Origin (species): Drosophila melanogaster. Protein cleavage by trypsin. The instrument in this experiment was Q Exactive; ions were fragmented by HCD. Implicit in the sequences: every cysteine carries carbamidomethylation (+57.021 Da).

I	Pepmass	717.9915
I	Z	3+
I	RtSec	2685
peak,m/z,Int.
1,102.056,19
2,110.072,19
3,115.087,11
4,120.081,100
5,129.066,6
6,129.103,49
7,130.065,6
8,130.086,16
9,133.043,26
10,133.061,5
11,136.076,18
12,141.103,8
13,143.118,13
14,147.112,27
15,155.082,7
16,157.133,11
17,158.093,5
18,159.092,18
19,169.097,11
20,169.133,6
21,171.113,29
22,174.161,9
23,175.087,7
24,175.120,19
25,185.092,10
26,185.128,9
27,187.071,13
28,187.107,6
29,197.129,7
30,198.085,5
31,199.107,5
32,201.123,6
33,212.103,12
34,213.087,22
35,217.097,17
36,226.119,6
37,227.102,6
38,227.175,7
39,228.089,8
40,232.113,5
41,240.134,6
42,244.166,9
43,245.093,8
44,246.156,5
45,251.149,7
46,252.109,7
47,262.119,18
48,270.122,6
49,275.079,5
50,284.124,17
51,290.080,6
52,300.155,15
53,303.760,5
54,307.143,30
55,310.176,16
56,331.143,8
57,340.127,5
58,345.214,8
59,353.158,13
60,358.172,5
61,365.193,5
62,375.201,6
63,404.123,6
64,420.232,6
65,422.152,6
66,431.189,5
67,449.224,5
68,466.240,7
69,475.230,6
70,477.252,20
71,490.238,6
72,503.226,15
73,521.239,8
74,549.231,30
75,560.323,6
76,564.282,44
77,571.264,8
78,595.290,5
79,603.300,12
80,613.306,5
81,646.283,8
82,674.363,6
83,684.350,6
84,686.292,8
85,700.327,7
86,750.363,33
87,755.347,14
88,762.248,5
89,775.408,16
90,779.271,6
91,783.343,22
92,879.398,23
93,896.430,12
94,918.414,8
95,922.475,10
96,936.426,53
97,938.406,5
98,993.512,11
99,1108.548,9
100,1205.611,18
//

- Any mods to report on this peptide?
  No, none to report.

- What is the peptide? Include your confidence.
  FNCENGGPAPDAFTNHIYK (0.99)

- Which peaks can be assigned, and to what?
  y1 147.11
y2 310.18
y4 560.32
y5 674.36
y6 775.41
y7 922.48
y8 993.51
y9 1108.55
y10 1205.61
y10++ 603.30
b2 262.12
b3 422.15
b7 779.27
y1-H2O 129.10
y1-NH3 130.09
b2-NH3 245.09
b7-NH3 762.25
GGP internal 212.10
GPA internal 226.12
APD internal 284.12
TNH internal 353.16
NHI internal 365.19
NCE internal 404.12
PDAF internal 431.19
TNHI internal 466.24
PDAFTN internal 646.28
E immonium 102.06
H immonium 110.07
F immonium 120.08
C(cam) immonium 133.04
Y immonium 136.08